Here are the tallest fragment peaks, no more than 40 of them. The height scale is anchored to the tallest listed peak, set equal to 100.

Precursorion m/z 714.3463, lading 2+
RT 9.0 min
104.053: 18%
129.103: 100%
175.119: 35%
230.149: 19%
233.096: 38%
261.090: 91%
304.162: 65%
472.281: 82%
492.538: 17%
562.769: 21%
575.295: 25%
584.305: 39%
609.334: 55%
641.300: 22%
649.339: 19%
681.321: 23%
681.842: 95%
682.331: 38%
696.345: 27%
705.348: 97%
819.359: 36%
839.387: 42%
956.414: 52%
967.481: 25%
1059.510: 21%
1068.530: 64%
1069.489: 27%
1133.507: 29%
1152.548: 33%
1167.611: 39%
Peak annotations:
y4: 472.281
y5 +H: 609.334
y7 +DN[Deamidated]: 839.387
y8 +K: 967.481
y9 +T: 1068.530
y10 +V: 1167.611
y10++: 584.305
b2 +ME: 261.090
b7: 819.359
b8 +H: 956.414
b10 +PV: 1152.548
b11++ +E: 641.300
y1-H2O: 129.103
y10-H2O++: 575.295
a2: 233.096
precursor-H2O++: 705.348
internal TK: 230.149
M immonium: 104.053
Assignment: MEVTKDN[Deamidated]HPVEK
Estimated confidence: very strong
Mods: deamidation on N7
Formula: C60H98N16O22S
Precursor mass error: +1.3 ppm
Intensity explained: 68%
Cleavages seen: 8 of 11
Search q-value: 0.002
Residues the ladder does not order: M1-E2, D6-N7, P9-V10

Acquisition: Species of origin: Desulfofundulus sp. TPOSR. The proteins were cleaved with trypsin. Tandem mass spectra were obtained on Orbitrap Exploris 480 by means of HCD fragmentation.